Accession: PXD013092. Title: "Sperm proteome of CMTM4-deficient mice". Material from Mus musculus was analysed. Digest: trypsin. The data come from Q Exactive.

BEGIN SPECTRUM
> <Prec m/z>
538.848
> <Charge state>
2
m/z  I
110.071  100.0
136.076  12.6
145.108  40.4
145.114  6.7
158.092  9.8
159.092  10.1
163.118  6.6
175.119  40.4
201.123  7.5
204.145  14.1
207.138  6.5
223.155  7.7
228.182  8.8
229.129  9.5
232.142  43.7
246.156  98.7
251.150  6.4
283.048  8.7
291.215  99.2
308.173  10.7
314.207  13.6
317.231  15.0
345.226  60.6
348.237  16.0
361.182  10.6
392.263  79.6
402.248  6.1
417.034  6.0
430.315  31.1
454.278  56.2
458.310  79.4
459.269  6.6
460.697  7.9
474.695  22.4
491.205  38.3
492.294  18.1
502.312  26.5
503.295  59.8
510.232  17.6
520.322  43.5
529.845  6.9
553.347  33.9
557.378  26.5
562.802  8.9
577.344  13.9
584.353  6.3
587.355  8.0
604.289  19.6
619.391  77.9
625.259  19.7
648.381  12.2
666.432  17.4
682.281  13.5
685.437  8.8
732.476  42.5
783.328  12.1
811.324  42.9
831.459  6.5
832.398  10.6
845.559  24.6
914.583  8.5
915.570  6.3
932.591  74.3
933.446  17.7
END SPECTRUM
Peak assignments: 291.215 y1+, 392.263 y2+, 520.322 y3+, 619.391 y4+, 732.476 y5+, 845.559 y6+, 232.142 b1+, 345.226 b2+, 458.310 b3+, 557.378 b4+, 685.437 b5+, 502.312 y3-H2O+, 503.295 y3-NH3+, 204.145 a1+, 317.231 a2+, 430.315 a3+, 529.845 precursor-H2O++, 145.108 intact tag
Rank 1: (itraq4)-SLLVQTK(itraq4) (99%)
PTMs: an iTRAQ 4-plex tag on the N-terminus and an iTRAQ 4-plex tag on K7 | Chemical formula: C43[13C]6H89N11[15N]2O13 | Calculated mass: 1075.6845 Da | Explained intensity: 46% | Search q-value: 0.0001 | Measured neutral mass: 1075.681 Da